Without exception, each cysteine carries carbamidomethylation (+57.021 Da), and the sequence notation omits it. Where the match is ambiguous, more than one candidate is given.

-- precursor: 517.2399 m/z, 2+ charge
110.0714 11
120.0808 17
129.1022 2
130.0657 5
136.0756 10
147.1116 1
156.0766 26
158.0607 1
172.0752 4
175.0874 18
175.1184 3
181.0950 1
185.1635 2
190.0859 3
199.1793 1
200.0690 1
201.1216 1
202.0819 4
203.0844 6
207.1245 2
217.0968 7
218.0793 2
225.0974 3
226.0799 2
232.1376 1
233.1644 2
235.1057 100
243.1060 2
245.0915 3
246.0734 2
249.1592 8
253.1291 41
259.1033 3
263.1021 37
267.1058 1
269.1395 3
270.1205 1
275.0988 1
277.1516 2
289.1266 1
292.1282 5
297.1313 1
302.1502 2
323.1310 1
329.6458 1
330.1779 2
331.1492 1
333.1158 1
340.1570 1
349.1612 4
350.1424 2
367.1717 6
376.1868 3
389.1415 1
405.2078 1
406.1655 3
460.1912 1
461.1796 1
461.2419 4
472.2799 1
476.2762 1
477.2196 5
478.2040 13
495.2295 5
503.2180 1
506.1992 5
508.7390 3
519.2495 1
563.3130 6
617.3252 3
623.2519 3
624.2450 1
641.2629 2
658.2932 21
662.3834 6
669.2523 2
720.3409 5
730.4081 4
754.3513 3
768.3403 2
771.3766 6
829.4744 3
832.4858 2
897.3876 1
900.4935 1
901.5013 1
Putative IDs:
  DFIYQNPH, probability 0.99
Modifications: none; Precursor mass error: -1.2 ppm; Matched intensity: 67%; Observed mass: 1032.465 Da; Stretches of unproven order: D1-F2
Annotation: 110.0714 immonium H, 120.0808 immonium F, 136.0756 immonium Y, 156.0766 y1, 235.1057 a2, 243.1060 int(QN), 245.0915 b2-H2O, 249.1592 int(IY-CO), 253.1291 y2, 263.1021 b2, 277.1516 int(IY), 292.1282 int(YQ), 349.1612 y3-H2O, 350.1424 y3-NH3, 367.1717 y3, 376.1868 b3, 477.2196 y4-H2O, 478.2040 y4-NH3, 495.2295 y4, 641.2629 y5-NH3, 658.2932 y5, 754.3513 y6-NH3, 771.3766 y6

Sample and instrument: Source organism: Homo sapiens. Fragmentation was done with HCD.